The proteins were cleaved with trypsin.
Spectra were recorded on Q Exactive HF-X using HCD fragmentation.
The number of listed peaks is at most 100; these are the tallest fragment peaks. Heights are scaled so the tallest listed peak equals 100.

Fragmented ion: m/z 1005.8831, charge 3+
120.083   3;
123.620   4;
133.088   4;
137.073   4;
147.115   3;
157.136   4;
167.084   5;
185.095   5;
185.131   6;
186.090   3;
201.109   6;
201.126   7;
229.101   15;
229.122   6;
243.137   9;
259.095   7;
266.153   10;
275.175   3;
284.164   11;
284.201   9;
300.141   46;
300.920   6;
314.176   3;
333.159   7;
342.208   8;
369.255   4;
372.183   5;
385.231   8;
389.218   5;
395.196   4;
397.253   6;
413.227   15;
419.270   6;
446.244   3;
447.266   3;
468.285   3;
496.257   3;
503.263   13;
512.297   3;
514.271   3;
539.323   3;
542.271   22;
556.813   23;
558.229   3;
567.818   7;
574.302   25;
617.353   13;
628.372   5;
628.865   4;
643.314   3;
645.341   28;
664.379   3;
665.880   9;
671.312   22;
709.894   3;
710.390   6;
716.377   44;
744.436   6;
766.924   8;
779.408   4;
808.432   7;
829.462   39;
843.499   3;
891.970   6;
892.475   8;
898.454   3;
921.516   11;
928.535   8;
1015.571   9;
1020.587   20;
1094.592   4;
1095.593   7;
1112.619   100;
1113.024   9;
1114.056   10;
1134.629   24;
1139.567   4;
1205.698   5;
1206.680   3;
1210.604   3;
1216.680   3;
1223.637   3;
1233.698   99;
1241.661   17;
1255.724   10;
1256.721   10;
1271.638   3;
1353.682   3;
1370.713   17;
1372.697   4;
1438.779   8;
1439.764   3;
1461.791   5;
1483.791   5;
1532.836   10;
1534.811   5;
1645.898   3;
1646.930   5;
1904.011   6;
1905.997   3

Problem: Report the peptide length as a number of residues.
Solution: The peptide is 29 residues long.

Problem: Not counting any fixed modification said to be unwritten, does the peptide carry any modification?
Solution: No, none to report.

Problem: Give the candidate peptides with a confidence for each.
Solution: DIIIDTHLVNVPMAIEEPSVIAAANNGAK
Confidence in the match: 99%

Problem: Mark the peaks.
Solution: [(1112.619, "y12"), (1233.698, "b11"), (300.141, "internal PMA"), (716.377, "y8"), (829.462, "y9"), (645.341, "y7"), (574.302, "y6"), (1134.629, "b10"), (556.813, "y12++"), (542.271, "internal PMAIE"), (671.312, "internal PMAIEE"), (1020.587, "b9"), (1370.713, "y14"), (1241.661, "y13"), (413.227, "internal PMAI"), (503.263, "y5"), (617.353, "b11++"), (921.516, "b8"), (284.164, "internal PSV"), (1532.836, "b14"), (266.153, "internal PSV-H2O"), (665.880, "b12++"), (1015.571, "y11"), (243.137, "internal IE"), (284.201, "internal VIA"), (928.535, "y10"), (892.475, "y18++ iso1"), (342.208, "b3"), (766.924, "b14++"), (259.095, "internal EE"), (201.126, "a2"), (567.818, "b10++"), (1095.593, "y12-NH3"), (808.432, "b7"), (397.253, "internal PSVI"), (229.122, "b2"), (185.131, "internal AI"), (1904.011, "b17"), (891.970, "y18++"), (185.095, "internal PS"), (372.183, "internal IEE"), (389.218, "y4"), (1483.791, "y15"), (167.084, "internal PS-H2O"), (1205.698, "a11"), (1461.791, "b13"), (157.136, "internal AI-CO"), (275.175, "y3"), (468.285, "internal PSVIA"), (1216.680, "b11-NH3"), (539.323, "internal PSVIAA"), (314.176, "internal AIE"), (186.090, "internal AN"), (147.115, "y1"), (1353.682, "y14-NH3")]

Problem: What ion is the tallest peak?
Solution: Ion y12 is the peak at m/z 1112.619: the last 12 residues (PSVIAAANNGAK), charge 1+.